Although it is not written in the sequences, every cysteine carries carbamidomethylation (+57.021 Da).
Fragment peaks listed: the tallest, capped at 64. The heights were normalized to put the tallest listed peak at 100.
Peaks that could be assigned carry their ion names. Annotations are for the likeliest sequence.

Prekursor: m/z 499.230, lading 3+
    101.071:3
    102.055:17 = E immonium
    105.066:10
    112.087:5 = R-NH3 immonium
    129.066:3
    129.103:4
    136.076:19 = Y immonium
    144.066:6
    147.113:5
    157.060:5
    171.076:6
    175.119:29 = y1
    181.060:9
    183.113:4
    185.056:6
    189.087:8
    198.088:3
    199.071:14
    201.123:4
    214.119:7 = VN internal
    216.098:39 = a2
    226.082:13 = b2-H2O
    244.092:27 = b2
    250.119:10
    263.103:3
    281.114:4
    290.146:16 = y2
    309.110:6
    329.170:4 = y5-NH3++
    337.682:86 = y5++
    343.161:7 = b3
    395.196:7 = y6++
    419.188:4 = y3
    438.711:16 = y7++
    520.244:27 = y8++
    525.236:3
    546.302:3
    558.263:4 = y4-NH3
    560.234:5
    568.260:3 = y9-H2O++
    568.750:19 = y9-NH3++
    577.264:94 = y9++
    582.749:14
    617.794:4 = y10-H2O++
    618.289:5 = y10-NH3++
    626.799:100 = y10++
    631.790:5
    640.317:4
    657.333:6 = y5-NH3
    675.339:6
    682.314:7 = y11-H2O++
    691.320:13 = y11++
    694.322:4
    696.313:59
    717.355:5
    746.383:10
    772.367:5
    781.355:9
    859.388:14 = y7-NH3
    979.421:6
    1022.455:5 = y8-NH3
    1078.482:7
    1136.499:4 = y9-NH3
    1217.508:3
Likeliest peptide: NEVNYSDVREDR (prob. 0.99)
Theoretical neutral mass: 1494.6699 Da
Share of listed intensity explained: 70%
Bond coverage: 10 of 11
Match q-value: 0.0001
Taxon: Saccharomyces cerevisiae
Stretches of unproven order: V8-R9

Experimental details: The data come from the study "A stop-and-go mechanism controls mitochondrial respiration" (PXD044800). Taxonomy: Saccharomyces cerevisiae. Recorded for this sample: material: mitochondria. Enzyme used for proteolysis: trypsin. Instrument used: Orbitrap Exploris 480.